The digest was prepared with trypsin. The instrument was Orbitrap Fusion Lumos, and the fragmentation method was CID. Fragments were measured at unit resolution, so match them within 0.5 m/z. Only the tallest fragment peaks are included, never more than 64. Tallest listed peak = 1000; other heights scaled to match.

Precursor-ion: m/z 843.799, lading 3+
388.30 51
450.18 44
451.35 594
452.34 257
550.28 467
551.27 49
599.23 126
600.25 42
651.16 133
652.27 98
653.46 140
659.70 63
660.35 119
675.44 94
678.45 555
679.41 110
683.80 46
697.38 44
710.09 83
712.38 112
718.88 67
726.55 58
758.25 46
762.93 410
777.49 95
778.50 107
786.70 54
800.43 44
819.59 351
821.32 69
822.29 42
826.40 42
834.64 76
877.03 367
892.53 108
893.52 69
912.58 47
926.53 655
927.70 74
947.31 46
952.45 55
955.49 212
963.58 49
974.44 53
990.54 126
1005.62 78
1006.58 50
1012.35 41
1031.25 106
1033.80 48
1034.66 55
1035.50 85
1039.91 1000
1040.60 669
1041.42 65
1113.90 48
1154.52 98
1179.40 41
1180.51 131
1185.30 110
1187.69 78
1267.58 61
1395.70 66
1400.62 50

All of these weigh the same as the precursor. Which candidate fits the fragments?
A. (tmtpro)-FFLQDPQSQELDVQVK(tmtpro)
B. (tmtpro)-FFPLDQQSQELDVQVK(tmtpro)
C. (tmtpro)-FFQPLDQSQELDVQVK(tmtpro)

A, (tmtpro)-FFLQDPQSQELDVQVK(tmtpro). b and y ions matched: 15 for A, 13 for B and 13 for C.

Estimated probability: 99%
Fragment matches:
mz,ion
451.35,y(1)
550.28,y(2)
551.27,y(2)+i
599.23,b(2)
600.25,b(2)+i
660.35,y(3)-H2O
675.44,y(9)^2
678.45,y(3)
679.41,y(3)+i
712.38,b(3)
762.93,b(10)^2
777.49,y(4)
819.59,b(11)^2
877.03,b(12)^2
892.53,y(5)
893.52,y(5)+i
926.53,b(13)^2
955.49,b(5)
990.54,b(14)^2
1005.62,y(6)
1006.58,y(6)+i
1031.25,b(15)-H2O^2 or y(15)-NH3^2
1034.66,b(6)-H2O
1035.50,b(6)-NH3
1039.91,y(15)^2 or b(15)^2
1180.51,b(7)
1267.58,b(8)
1395.70,b(9)